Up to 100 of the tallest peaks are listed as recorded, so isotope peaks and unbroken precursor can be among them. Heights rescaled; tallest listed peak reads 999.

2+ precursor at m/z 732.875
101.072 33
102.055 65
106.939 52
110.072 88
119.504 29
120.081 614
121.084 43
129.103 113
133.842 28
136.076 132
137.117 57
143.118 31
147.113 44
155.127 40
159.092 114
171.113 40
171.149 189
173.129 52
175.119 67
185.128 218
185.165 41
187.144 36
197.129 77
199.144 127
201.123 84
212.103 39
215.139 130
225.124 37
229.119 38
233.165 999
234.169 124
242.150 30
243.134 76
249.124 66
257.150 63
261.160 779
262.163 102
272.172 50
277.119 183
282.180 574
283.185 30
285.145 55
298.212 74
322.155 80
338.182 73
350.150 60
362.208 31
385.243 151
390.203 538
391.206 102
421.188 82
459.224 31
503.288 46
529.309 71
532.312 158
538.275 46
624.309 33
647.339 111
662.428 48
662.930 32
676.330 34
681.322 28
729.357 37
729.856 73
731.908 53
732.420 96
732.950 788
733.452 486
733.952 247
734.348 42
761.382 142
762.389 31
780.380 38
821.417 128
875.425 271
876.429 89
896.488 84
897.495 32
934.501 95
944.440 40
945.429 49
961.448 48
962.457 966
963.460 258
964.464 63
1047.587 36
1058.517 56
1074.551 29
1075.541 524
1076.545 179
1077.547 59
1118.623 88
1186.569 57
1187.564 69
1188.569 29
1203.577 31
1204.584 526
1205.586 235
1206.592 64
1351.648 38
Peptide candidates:
  LFELSNNDFSLR(+10) - very strong, 99%
Modified residues: a heavy SILAC label on R12
Chemical formula: C59[13C]6H99N13[15N]4O21
Matched intensity: 62%
Bond coverage: 11 of 11
Protein match: Phosphatidylinositol glycan anchor biosynthesis class T (PIG-T, Q9W3G0)
Protein positions: 248-259
Residues whose order the peaks leave open: none
Labelled peaks: 233.165 a2; 962.457 y8; 261.160 b2; 120.081 F immonium; 390.203 b3; 1204.584 y10; 1075.541 y9; 875.425 y7; 963.460 y8+i; 1205.586 y10+i; 185.128 y1; 277.119 internal FE; 1076.545 y9+i; 532.312 y4; 385.243 y3; 761.382 y6; 215.139 internal EL-CO; 234.169 a2+i; 647.339 y5; 262.163 b2+i; 391.206 b3+i; 876.429 y7+i; 201.123 internal LS; 243.134 internal EL; 298.212 y2; 1187.564 y10-NH3; 249.124 internal FE-CO; 102.055 E immonium; 1206.592 y10+2i; 964.464 y8+2i; 1077.547 y9+2i; 1186.569 y10-H2O; 1058.517 y9-NH3; 173.129 internal LS-CO; 945.429 y8-NH3; 503.288 b4; 538.275 y9²⁺; 121.084 F immonium+i; 944.440 y8-H2O; 1351.648 y11; 225.124 internal EL-H2O; 676.330 y11²⁺; 762.389 y6+i; 362.208 a3; 1188.569 y10-NH3+i

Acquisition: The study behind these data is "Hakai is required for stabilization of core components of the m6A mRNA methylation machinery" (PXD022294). The origin of the sample is Drosophila melanogaster. Experimental condition: strain: S2R+; material: cells; silac mix: Hakai knockdown (heavy) vs lacZ control knockdown (light), forward. Protease used: trypsin. How were the spectra acquired? On Q Exactive Plus, using HCD.